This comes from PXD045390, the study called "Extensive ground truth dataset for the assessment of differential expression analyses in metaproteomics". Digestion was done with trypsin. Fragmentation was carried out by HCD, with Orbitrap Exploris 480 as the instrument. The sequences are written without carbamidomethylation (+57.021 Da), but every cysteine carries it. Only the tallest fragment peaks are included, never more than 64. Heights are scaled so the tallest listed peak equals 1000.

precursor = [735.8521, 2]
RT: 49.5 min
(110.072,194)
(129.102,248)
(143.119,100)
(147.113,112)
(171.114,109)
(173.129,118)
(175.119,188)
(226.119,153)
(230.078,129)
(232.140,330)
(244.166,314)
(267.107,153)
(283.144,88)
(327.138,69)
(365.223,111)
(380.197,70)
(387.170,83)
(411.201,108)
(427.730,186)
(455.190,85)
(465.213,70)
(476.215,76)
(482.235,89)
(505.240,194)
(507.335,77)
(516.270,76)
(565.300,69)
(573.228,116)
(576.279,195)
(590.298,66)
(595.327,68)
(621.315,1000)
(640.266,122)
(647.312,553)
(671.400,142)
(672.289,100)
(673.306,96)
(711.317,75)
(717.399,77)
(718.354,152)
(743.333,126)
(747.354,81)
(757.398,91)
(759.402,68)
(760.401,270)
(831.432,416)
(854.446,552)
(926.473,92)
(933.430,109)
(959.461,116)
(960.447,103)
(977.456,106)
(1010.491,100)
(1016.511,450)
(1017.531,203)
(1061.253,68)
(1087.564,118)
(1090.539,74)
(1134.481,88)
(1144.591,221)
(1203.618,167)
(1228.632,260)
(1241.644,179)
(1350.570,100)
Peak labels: 175.119: y1 | 226.119: internal-PGA | 230.078: b2 | 232.140: y2 | 283.144: internal-PGAG | 411.201: internal-PGAGQ | 455.190: b5 | 482.235: internal-PGAGQA | 505.240: y5 | 576.279: y6 | 621.315: y14^2+ | 640.266: b7 | 647.312: y7 | 711.317: b8 | 760.401: y8 | 831.432: y9 | 1016.511: y11 | 1087.564: y12 | 1144.591: y13 | 1241.644: y14
Candidate: NDPGAGQAIAAGTDGR
ID confidence: 99%
Elemental formula: C58H95N21O24
Cleavages seen: 11 of 15
Precursor neutral mass: 1469.690 Da
Residues whose order the peaks leave open: N1-D2, G6-Q7, G12-D14